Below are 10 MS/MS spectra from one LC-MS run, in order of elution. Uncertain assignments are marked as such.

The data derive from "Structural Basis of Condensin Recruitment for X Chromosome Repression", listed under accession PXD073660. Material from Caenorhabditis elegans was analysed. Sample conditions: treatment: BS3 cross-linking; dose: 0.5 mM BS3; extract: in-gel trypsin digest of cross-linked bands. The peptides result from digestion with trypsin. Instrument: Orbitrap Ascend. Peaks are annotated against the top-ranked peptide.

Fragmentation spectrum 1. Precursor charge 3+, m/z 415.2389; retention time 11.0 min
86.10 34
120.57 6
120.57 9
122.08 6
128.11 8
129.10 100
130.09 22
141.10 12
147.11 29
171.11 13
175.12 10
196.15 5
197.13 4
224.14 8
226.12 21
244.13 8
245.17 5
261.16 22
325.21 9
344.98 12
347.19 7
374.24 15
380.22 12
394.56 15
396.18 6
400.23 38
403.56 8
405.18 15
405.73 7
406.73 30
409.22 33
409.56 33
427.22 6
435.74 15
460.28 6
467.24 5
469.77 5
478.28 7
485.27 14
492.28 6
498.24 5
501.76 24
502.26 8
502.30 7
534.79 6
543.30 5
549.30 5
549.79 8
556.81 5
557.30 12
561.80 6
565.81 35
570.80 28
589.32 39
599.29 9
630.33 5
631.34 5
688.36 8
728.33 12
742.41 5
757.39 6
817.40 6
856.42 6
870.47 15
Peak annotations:
147.11 → y1 +K
261.16 → y2 +N
374.24 → y3 +I
502.30 → y4 +Q
631.34 → y5 +E
688.36 → y6 +G
817.40 → y7 +E
501.76 → y8^2 +K[Carbamidomethyl]
565.81 → y9^2 +K
742.41 → b6
870.47 → b7 +Q
435.74 → b7^2
492.28 → b8^2 +I
549.30 → b9^2 +N
129.10 → y1-H2O
130.09 → y1-NH3
244.13 → y2-NH3
485.27 → y4-NH3
556.81 → y9-H2O^2
557.30 → y9-NH3^2
427.22 → b7-NH3^2
409.56 → precursor-NH3^3
86.10 → immonium L/I
Putative peptide: LKK[Carbamidomethyl]EGEQINK
Confidence: 0.60
Also possible: [Carbamidomethyl]-LKKEGEQINK, probability 0.05; other, probability 0.35
Too few site-determining ions to place the modification firmly.

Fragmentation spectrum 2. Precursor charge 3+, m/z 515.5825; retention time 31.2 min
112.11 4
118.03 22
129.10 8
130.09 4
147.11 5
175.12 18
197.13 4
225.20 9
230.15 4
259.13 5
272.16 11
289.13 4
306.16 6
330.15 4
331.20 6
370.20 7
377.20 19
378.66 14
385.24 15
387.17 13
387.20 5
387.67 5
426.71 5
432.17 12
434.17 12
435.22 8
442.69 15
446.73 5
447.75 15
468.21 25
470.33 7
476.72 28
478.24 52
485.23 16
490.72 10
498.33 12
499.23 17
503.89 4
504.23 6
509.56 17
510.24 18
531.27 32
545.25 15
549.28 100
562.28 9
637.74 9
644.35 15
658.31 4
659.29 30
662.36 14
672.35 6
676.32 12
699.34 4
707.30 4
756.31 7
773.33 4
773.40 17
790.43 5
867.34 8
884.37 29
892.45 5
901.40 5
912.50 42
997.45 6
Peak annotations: none made
Putative peptide: unassigned

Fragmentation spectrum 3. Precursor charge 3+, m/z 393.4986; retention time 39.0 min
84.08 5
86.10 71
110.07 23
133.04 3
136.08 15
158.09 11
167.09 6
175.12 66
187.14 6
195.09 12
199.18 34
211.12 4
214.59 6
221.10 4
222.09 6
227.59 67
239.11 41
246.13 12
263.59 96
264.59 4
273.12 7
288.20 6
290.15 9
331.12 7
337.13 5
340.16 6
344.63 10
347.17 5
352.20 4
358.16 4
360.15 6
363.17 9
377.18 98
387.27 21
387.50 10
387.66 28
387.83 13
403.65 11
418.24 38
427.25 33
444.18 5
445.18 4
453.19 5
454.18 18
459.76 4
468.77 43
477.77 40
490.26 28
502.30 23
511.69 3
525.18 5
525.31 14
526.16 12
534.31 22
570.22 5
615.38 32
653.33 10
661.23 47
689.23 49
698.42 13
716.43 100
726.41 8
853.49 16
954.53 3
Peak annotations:
175.12 → y1 +R
290.15 → y2 +D
377.18 → y3 +S
490.26 → y4 +I
653.33 → y5 +Y
403.65 → y6^2 +D[Cation:Ca]
453.19 → y7^2 +V
526.16 → b4
689.23 → b5 +Y
158.09 → y1-NH3
273.12 → y2-NH3
360.15 → y3-NH3
444.18 → y7-H2O^2
133.04 → a1
246.13 → a2
661.23 → a5
387.50 → precursor-H2O^3
387.83 → precursor-NH3^3
86.10 → immonium L/I
136.08 → immonium Y
Putative peptide: C[Carbamidomethyl]LVDYISDR + a calcium ion in place of two protons (+37.947 Da) (site open)
Confidence: 0.90
Species: Caenorhabditis elegans

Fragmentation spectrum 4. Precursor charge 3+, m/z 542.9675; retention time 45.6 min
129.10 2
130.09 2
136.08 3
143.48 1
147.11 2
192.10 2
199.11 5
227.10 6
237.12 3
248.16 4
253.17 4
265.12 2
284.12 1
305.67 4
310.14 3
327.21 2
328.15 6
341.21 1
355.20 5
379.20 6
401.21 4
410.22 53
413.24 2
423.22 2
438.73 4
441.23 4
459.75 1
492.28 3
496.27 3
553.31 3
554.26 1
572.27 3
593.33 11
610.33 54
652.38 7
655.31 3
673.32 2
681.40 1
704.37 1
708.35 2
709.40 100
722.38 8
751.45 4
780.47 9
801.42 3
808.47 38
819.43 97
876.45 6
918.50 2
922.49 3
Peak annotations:
147.11 → y1 +K
248.16 → y2 +T
379.20 → y3 +M
492.28 → y4 +I
593.33 → y5 +T
722.38 → y6 +E
819.43 → y7 +P
410.22 → y7^2
918.50 → y8 +V
459.75 → y8^2
327.21 → b2 +[Carbamidomethyl]-IR
610.33 → b5 +PAD
305.67 → b5^2
709.40 → b6 +V
355.20 → b6^2
808.47 → b7 +V
129.10 → y1-H2O
130.09 → y1-NH3
704.37 → y6-H2O
801.42 → y7-H2O
401.21 → y7-H2O^2
681.40 → a6
780.47 → a7
199.11 → internal PE-CO
227.10 → internal PE
284.12 → internal PAD
310.14 → internal PET-H2O
328.15 → internal PET
441.23 → internal PETI
572.27 → internal PETIM
673.32 → internal PETIMT
Putative peptide: [Carbamidomethyl]-IRPADVVPETIMTK
Confidence: 0.65
Also possible: IRPAD[Carbamidomethyl]VVPETIMTK, probability 0.05; other, probability 0.30
Too few site-determining ions to place the modification firmly.

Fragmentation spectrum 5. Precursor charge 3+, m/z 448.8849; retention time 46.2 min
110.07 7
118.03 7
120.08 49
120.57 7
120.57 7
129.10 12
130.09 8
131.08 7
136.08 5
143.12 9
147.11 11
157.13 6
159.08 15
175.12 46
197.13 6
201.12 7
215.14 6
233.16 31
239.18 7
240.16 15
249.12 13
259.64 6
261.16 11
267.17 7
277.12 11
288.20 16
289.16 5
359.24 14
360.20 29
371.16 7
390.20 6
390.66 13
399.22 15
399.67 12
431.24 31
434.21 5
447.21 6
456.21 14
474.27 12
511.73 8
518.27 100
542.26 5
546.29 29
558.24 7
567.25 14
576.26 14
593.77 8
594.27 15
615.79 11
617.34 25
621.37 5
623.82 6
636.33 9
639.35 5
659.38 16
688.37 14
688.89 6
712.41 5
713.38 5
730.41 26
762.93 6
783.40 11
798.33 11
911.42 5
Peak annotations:
175.12 → y1 +R
288.20 → y2 +I
359.24 → y3 +A
474.27 → y4 +D
371.16 → y7^2 +GAD[Cation:Al]
261.16 → b2 +LF
390.20 → b3 +E
233.16 → a2
120.08 → immonium F
Putative peptide: LFEITGADDAIR, carrying an aluminium ion in place of three protons (+23.958 Da) at an undetermined site
Confidence: 0.90
Species: Caenorhabditis elegans

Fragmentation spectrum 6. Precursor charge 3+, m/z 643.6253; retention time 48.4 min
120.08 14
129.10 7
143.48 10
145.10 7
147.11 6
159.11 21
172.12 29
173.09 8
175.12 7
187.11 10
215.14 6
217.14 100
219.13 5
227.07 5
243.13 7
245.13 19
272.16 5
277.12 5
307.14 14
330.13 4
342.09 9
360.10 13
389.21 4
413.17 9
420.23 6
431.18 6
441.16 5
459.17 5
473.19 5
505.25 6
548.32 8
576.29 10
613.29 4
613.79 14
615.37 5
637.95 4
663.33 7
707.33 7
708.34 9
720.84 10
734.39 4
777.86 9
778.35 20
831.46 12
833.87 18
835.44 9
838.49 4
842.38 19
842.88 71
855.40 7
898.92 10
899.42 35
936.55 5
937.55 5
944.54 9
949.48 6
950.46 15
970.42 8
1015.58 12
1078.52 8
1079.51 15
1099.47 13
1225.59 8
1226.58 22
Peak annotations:
147.11 → y1 +K
307.14 → y2 +C[Carbamidomethyl]
420.23 → y3 +I
548.32 → y4 +K
734.39 → y6 +AN[Deamidated]
835.44 → y7 +T
950.46 → y8 +D
1079.51 → y9 +E
1226.58 → y10 +F
613.79 → y10^2
720.84 → y12^2 +DV
778.35 → y13^2 +D
842.88 → y14^2 +E
899.42 → y15^2 +L
245.13 → b2 +ML
129.10 → y1-H2O
833.87 → y14-H2O^2
217.14 → a2
637.95 → precursor-NH3^3
145.10 → internal TA-CO
173.09 → internal TA
215.14 → internal LE-CO
243.13 → internal LE
277.12 → internal FE
330.13 → internal DDV
342.09 → internal EDD-H2O
360.10 → internal EDD
459.17 → internal EDDV
473.19 → internal LEDD
120.08 → immonium F
Putative peptide: MLEDDVFEDTAN[Deamidated]KIC[Carbamidomethyl]K
Confidence: 0.98
Chemical formula: C81H129N19O31S2
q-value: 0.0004
Species: Caenorhabditis elegans

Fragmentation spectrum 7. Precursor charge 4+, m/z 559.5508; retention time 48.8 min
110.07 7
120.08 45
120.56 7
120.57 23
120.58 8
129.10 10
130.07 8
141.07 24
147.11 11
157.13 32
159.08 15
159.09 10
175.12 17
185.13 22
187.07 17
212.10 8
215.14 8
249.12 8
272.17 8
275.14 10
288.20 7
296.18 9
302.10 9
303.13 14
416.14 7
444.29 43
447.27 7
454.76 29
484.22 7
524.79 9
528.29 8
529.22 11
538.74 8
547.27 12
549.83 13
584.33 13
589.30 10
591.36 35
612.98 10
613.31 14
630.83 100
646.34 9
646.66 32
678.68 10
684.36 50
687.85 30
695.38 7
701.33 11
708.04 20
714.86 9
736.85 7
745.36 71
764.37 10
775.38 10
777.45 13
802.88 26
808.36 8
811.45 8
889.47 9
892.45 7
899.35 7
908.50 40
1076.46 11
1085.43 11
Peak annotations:
175.12 → y1 +R
447.27 → y3 +SK[Carbamidomethyl]
584.33 → y4 +H
811.45 → y6 +NI
908.50 → y7 +P
454.76 → y7^2
528.29 → y8^2 +F
714.86 → y11^2 +NQM
589.30 → y14^3 +SHI
612.98 → y15^3 +A
646.66 → y16^3 +T
684.36 → y17^3 +L
708.04 → y18^3 +A
185.13 → b2 +LA
157.13 → a2
110.07 → immonium H
120.08 → immonium F
613.31 → y15^3 iso1
Putative peptide: LALTASHINQMFPNIHSK[Carbamidomethyl]R
Confidence: 0.70
Also possible: other, probability 0.30

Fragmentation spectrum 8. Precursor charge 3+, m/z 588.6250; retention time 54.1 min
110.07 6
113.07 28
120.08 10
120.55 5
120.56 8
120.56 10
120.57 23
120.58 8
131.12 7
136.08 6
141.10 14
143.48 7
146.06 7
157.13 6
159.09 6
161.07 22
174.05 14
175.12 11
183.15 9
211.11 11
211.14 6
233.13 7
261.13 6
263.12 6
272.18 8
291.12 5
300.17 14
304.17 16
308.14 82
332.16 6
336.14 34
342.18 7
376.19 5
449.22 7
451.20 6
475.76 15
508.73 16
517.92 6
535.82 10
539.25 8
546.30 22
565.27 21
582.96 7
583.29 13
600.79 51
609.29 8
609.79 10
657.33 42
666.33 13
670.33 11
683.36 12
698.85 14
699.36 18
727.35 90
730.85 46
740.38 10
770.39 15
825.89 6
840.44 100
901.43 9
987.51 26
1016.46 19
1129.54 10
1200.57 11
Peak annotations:
175.12 → y1 +R
376.19 → y3 +NS
546.30 → y5 +GI
683.36 → y6 +H
342.18 → y6^2
770.39 → y7 +S
901.43 → y8 +M
1016.46 → y9 +D
508.73 → y9^2
1129.54 → y10 +L
565.27 → y10^2
1200.57 → y11 +A
600.79 → y11^2
657.33 → y12^2 +I
730.85 → y13^2 +M[Oxidation]
825.89 → y14^2 +W[Trp->Kynurenin]
304.17 → b2 +LW[Trp->Kynurenin]
451.20 → b3 +M[Oxidation]
609.79 → b10^2
666.33 → y6-NH3
698.85 → y13-CH4SO^2
582.96 → precursor-NH3^3
332.16 → internal M[Oxidation]IA
110.07 → immonium H
159.09 → immonium W
583.29 → precursor-NH3^3 iso1
699.36 → y13-CH4SO^2 iso1
Putative peptide: LW[Trp->Kynurenin]M[Oxidation]IALDMSHGINSR
Confidence: 0.90
Chemical formula: C75H122N22O23S2
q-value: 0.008
Species: Caenorhabditis elegans

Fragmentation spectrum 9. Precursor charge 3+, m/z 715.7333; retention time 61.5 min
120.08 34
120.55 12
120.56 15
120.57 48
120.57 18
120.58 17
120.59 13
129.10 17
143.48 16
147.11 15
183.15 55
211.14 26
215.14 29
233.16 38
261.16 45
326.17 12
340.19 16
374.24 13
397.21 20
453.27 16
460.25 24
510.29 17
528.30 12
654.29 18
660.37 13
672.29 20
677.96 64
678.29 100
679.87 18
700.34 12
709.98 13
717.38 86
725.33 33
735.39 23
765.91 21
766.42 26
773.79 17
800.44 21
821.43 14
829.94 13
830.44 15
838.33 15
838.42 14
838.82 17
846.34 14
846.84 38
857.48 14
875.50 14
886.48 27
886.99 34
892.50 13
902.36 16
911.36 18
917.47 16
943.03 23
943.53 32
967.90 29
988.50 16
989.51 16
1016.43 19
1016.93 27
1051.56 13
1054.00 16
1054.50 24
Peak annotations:
147.11 → y1 +K
875.50 → y8
765.91 → y14^2
829.94 → y15^2 +Q
886.48 → y16^2 +L
943.03 → y17^2 +I
261.16 → b2 +FL
374.24 → b3 +I
857.48 → b15^2
129.10 → y1-H2O
821.43 → y15-NH3^2
233.16 → a2
120.08 → immonium F
766.42 → y14^2 iso1
830.44 → y15^2 iso1
886.99 → y16^2 iso1
943.53 → y17^2 iso1
Putative peptide: FLILQGEVE[Carbamidomethyl]AIALMKPTSK
Confidence: 0.20
Also possible: FLILQGE[Carbamidomethyl]VEAIALMKPTSK, probability 0.15; other, probability 0.65
Too few site-determining ions to place the modification firmly.

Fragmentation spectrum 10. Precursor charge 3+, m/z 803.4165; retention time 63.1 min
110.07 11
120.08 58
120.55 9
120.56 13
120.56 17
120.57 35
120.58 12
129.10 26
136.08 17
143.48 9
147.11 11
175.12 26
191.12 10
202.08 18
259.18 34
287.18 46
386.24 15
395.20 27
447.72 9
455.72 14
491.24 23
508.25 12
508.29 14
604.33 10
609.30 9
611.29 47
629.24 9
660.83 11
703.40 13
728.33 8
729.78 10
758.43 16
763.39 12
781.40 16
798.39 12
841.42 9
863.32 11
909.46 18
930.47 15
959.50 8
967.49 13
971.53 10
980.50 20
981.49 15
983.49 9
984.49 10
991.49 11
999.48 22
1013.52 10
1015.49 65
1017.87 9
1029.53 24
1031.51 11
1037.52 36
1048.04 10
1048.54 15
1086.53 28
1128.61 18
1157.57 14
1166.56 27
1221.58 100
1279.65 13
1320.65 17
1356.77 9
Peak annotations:
175.12 → y1 +R
395.20 → y3 +GY
508.29 → y4 +I
781.40 → y6 +C[Carbamidomethyl]I
909.46 → y7 +Q
980.50 → y8 +A
1037.52 → y9 +G
1166.56 → y10 +E
1279.65 → y11 +L
930.47 → b9
1029.53 → b10 +V
1128.61 → b11 +V
841.42 → b8-H2O
136.08 → immonium Y
Putative peptide: AKASIQEMAVVLEGAQC[Carbamidomethyl]IIGYR via the M+1 peak
Confidence: 0.90
Chemical formula: C104H175N29O32S2
Species: Caenorhabditis elegans